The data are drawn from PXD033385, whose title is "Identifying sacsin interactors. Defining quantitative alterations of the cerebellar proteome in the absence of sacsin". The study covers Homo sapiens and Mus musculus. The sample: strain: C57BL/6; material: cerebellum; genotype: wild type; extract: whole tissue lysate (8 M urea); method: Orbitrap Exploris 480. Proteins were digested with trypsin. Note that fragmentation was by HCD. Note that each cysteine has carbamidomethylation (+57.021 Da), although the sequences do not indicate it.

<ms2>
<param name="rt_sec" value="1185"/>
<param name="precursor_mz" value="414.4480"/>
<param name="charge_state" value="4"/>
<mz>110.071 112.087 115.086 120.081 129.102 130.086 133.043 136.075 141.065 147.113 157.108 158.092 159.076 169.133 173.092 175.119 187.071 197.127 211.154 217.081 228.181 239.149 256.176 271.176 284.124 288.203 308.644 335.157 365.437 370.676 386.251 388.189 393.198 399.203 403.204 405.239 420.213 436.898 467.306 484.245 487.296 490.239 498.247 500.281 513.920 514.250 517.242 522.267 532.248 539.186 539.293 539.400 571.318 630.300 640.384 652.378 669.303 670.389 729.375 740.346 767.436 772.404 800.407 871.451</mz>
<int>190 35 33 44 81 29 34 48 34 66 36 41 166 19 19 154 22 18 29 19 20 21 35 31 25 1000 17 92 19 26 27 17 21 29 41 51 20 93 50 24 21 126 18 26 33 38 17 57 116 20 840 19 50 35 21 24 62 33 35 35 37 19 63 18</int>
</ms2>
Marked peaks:
H immonium 110.071
R-NH3 immonium 112.087
C(cam) immonium 133.043
y1-H2O 157.108
y1-NH3 158.092
a2 159.076
y1 175.119
b2 187.071
b5 2+ 308.644
y5 2+ 335.157
y6 2+ 370.676
y10 3+ 399.203
y3 403.204
y7 2+ 420.213
y11 3+ 436.898
y12 3+ 490.239
y13 3+ 513.920
y13 3+ isotope 514.250
y4 532.248
y5 669.303
y6 740.346
Putative IDs:
1. DACLREAVAHENNR: very strong
Modifications: only the fixed ones
Theoretical neutral mass: 1653.7642 Da
Explained intensity: 31%
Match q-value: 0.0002
Residues whose order the peaks leave open: E6-A7